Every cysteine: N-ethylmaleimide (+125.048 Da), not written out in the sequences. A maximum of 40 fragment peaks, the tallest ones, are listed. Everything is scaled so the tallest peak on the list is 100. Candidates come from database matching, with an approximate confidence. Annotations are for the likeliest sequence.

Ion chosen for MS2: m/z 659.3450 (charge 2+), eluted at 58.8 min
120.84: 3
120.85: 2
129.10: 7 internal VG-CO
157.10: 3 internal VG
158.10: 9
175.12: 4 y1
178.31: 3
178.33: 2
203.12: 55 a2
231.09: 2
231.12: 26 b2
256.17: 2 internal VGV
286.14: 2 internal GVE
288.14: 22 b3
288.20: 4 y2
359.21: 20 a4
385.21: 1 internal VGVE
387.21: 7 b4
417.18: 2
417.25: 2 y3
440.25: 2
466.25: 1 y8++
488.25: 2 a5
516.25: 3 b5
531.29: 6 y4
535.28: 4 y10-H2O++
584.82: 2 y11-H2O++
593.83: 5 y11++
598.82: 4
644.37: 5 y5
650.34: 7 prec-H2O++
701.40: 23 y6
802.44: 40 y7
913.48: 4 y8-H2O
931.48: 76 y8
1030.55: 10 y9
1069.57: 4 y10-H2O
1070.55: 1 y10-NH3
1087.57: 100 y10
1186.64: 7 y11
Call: MVGVETGLNELR (99%)
Modified residues: none
Formula: C55H96N16O19S
Calculated monoisotopic mass: 1316.6758 Da
Mass error: -0.3 ppm
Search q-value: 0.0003
Observed mass: 1316.675 Da
Order not fixed by the main ion series: none

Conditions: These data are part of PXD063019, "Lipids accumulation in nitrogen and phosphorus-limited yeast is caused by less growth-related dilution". Organisms in this study: Yarrowia lipolytica and Rhodotorula toruloides. Sample details: strain: IFO0880; material: cells; method: label-free data-dependent acquisition, Orbitrap Fusion Lumos. Protein cleavage by trypsin. The technique used to fragment the peptides was HCD.